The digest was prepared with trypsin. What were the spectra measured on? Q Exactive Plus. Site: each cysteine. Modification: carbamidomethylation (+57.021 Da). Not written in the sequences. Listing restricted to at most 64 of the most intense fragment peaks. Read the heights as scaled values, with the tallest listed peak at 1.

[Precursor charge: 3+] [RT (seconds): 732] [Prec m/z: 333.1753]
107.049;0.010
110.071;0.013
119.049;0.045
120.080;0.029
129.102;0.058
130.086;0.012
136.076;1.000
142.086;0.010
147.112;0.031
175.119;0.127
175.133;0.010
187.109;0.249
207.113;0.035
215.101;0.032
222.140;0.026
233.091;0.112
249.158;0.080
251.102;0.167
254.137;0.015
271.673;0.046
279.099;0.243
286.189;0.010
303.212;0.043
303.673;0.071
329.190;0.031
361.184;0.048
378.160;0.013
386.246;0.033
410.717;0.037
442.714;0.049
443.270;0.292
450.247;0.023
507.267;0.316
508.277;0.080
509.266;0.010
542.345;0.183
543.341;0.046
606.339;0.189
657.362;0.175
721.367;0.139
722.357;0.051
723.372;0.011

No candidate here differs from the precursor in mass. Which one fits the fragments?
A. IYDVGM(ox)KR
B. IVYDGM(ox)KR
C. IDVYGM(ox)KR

The answer is A, IYDVGM(ox)KR.

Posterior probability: 99%
Fragment assignments: 136.076 is imm Y | 507.267 is y4 | 443.270 is y4-64 | 187.109 is int DV-28 | 606.339 is y5 | 657.362 is y6-64 | 721.367 is y6 | 175.119 is y1 | 249.158 is a2 | 303.673 is y5(2+) | 442.714 is y7(2+) | 361.184 is y6(2+) | 271.673 is y5-64(2+) | 303.212 is y2 | 410.717 is y7-64(2+) | 386.246 is y3-64 | 215.101 is int DV | 222.140 is y4-64(2+) | 450.247 is y3 | 254.137 is y4(2+) | 286.189 is y2-17